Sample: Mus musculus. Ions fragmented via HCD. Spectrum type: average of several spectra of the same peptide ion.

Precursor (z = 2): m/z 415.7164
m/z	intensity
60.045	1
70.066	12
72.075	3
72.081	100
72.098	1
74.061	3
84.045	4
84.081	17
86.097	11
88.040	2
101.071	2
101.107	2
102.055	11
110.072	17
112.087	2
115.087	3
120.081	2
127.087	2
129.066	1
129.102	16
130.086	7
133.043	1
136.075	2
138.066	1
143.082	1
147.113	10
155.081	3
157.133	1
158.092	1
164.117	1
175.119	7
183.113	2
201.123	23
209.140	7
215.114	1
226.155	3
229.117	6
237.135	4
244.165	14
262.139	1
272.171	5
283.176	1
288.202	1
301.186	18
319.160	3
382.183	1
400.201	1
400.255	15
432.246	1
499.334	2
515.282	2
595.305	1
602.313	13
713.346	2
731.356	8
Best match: VESDVGPK [99%]
Mods: none
Theoretical neutral mass: 829.4181 Da
Share of listed intensity explained: 76%
Fragment matches: 147.113 -> y1 +K, 244.165 -> y2 +P, 301.186 -> y3 +G, 400.255 -> y4 +V, 515.282 -> y5 +D, 602.313 -> y6 +S, 731.356 -> y7 +E, 229.117 -> b2 +VE, 129.102 -> y1-H2O, 130.086 -> y1-NH3, 226.155 -> y2-H2O, 283.176 -> y3-H2O, 713.346 -> y7-H2O, 201.123 -> a2, 127.087 -> internal-GP-CO, 155.081 -> internal-GP, 60.045 -> imm S, 70.066 -> imm P, 72.081 -> imm V, 84.045 -> imm E-H2O, 84.081 -> imm K-NH3, 88.040 -> imm D, 101.107 -> imm K, 102.055 -> imm E